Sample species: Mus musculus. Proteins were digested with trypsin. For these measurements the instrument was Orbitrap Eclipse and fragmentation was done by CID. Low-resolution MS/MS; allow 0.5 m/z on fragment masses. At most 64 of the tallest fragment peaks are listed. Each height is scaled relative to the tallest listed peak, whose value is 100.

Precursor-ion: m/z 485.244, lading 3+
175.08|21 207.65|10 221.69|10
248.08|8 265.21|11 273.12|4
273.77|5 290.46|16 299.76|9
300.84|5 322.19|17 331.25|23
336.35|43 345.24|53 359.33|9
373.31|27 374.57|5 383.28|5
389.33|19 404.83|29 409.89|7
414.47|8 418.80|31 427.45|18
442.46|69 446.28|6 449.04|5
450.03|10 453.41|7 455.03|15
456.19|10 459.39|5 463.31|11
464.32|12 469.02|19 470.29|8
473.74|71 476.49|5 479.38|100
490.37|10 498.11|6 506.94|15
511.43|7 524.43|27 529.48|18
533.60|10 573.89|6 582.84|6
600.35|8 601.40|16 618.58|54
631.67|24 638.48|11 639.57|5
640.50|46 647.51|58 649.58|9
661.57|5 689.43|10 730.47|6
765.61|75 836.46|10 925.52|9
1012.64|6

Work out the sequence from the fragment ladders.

Precursor (3+) at m/z 485.244: neutral mass 1452.710 Da.

The y-ion series, read from the C-terminus, with a start of 19.018 (water plus a proton):
y1 175.08: +156.06 = R
y2 290.46: +115.38 = D
y3 389.33: +98.87 = V
y4 490.37: +101.04 = T
y5 618.58: +128.21 = Q
y6 765.61: +147.03 = F
y7 925.52: +159.91 = C(+57.02)
y8 1012.64: +87.12 = S
Remainder from the last y ion to MH+: 441.08 = H with the terminal +304.21

In the b series, reading runs from the N-terminus and begins at a proton (1.007):
b1 442.46: +441.45 = H with the terminal +304.21
b2 529.48: +87.02 = S
b3 689.43: +159.95 = C(+57.02)
b4 836.46: +147.03 = F

The matching sequence is (tmtpro)-HSC(cam)FQTVDR, which has a calculated mass of 1452.710 Da.

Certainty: firm, 99%
Fragment ions: 479.38: precursor-H2O+++, 765.61: y6, 442.46: b1, 618.58: y5, 345.24: b3++, 640.50: b8++, 418.80: b4++, 524.43: b6-H2O++, 631.67: b8-H2O++, 175.08: y1, 389.33: y3, 529.48: b2, 290.46: y2, 506.94: y8++, 463.31: y7++, 689.43: b3, 836.46: b4, 490.37: y4, 533.60: b6++, 925.52: y7, 414.47: a1, 409.89: b4-H2O++, 511.43: b2-H2O, 1012.64: y8, 582.84: b7++, 661.57: a3, 383.28: y6++